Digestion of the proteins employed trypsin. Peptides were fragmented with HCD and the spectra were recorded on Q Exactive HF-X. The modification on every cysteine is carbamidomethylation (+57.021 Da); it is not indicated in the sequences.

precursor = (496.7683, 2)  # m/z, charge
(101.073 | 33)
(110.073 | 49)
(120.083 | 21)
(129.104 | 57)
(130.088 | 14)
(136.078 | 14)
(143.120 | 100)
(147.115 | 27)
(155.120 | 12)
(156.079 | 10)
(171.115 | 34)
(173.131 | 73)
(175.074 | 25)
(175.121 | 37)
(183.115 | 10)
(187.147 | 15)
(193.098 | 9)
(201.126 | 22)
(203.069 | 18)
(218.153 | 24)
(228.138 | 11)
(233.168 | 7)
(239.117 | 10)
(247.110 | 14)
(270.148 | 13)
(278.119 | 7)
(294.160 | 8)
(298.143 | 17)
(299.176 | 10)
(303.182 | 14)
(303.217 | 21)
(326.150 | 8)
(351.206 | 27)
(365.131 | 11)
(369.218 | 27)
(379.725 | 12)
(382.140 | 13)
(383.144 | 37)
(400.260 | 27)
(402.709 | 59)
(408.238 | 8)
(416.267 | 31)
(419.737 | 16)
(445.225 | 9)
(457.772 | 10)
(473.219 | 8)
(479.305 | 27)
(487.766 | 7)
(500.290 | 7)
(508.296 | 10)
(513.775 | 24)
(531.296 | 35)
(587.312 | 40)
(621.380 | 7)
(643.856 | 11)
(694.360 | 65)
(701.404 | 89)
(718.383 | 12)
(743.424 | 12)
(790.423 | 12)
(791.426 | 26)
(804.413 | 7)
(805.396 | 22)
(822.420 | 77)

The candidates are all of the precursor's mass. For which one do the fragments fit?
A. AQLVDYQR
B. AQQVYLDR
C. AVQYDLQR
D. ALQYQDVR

C, peptide AVQYDLQR. The b and y ions that match come to 2 for A, 1 for B, 8 for C and 1 for D.

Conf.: confident, 99%
Fragment annotation: 175.12 = y(1), 303.18 = y(2), 416.27 = y(3), 531.30 = y(4), 694.36 = y(5), 822.42 = y(6), 171.12 = b(2), 299.18 = b(3), 804.41 = y(6)-H2O, 805.40 = y(6)-NH3, 402.71 = y(6)-H2O 2+, 143.12 = a(2), 487.77 = precursor-H2O 2+, 101.07 = Q immonium, 136.08 = Y immonium